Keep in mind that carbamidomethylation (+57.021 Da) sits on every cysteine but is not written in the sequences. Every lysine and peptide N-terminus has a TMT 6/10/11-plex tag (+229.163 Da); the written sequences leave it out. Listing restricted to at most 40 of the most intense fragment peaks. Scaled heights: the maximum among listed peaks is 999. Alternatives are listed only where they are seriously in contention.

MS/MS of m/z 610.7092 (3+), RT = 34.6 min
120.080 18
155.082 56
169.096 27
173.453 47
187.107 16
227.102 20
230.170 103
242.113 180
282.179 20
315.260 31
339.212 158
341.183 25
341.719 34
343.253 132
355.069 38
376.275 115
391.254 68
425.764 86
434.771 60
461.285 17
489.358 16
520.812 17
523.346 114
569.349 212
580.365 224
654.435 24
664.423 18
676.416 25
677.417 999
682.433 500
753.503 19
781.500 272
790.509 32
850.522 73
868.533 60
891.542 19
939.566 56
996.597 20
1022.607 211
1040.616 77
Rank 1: IPEIVSATLPGFK
Match confidence: confident, 99%
Not ruled out: none found
Modified residues: only the fixed ones | Matched intensity: 84% | Backbone bonds with an ion: 11 of 12 | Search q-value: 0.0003
Matched peaks:
imm(F): 120.080
PG internal: 155.082
VS-H2O internal: 169.096
VS internal: 187.107
PE internal: 227.102
whole tag: 230.170
a1+: 315.260
y4++: 339.212
b1+: 343.253
y1+: 376.275
y2+: 523.346
b3+: 569.349
y3+: 580.365
a4+: 654.435
b4-H2O+: 664.423
y4+: 677.417
b4+: 682.433
a5+: 753.503
b5+: 781.500
b6-H2O+: 850.522
b6+: 868.533
y6+: 891.542
b7+: 939.566
b8-H2O+: 1022.607
b8+: 1040.616

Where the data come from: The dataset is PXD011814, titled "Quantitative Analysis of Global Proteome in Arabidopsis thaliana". Origin (species): Arabidopsis thaliana. Quantitative proteomics of Arabidopsis thaliana seedlings comparing the gr1 mutant with wild type. Samples were TMT 6-plex labelled, pooled and fractionated by high pH reverse-phase HPLC, so each run is one fraction of the mixed sample. Sample conditions: material: seedling. Digestion was done with trypsin. Which instrument and fragmentation? Q Exactive and HCD.